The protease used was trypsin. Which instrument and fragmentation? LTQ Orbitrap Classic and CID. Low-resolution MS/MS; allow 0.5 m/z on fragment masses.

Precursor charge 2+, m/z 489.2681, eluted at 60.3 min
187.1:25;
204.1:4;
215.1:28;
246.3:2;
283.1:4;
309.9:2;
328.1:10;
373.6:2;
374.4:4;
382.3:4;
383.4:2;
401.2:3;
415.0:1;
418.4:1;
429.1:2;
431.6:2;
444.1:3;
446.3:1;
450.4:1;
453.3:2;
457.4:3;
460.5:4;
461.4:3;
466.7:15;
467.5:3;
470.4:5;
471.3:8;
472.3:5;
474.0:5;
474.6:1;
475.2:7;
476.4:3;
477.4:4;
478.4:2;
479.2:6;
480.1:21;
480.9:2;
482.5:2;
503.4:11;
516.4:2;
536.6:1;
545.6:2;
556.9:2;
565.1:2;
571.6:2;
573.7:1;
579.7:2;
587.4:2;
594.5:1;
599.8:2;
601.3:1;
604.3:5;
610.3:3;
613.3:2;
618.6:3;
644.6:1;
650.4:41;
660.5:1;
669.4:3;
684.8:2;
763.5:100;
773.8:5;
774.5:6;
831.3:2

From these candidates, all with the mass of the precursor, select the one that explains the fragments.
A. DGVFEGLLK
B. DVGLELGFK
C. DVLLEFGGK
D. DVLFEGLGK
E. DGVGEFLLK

DVLFEGLGK, option D.

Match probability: 99%
Matched peaks: 763.5 = y7, 650.4 = y6, 215.1 = b2, 187.1 = a2 or y2-17, 480.1 = prec-18^2, 503.4 = y5, 328.1 = b3, 475.2 = b4, 774.5 = b7, 604.3 = b5, 204.1 = y2, 382.3 = y7^2, 457.4 = b4-18, 476.4 = b4 iso1, 831.3 = b8